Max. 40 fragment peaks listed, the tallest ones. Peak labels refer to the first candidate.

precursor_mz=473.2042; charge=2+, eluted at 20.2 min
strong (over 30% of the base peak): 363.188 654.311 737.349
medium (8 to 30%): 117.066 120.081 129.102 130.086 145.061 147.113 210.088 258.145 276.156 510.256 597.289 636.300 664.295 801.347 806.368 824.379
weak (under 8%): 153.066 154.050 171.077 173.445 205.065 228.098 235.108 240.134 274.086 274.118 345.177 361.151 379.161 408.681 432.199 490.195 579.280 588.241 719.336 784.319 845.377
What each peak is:
654.31: y6
737.35: y7-CH4SO
363.19: y3
147.11: y1
597.29: y5
510.26: y4
129.10: y1-H2O
130.09: y1-NH3
258.15: y2-H2O
801.35: y7
636.30: y6-H2O
120.08: immonium F
276.16: y2
145.06: b2
824.38: y8-CH4SO
117.07: a2
205.07: internal-M(ox)G
274.09: b3-H2O
784.32: y7-NH3
579.28: y5-H2O
228.10: b3-CH4SO
345.18: y3-H2O
235.11: internal-SF
379.16: internal-GSFS
Putative IDs:
- GSM(ox)GSFSEK	99%
PTMs: oxidation on M3
Error: +3.1 ppm
Share of listed intensity explained: 82%
Organism: Homo sapiens
Precursor neutral mass: 944.394 Da

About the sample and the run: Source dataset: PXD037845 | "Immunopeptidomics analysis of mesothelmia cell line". Sample from Homo sapiens. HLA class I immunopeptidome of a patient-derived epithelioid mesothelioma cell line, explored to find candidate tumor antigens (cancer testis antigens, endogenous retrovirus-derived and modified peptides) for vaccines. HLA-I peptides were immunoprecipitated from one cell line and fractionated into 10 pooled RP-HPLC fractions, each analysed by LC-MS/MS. No protease was used to prepare these peptides. Spectra from Orbitrap Fusion.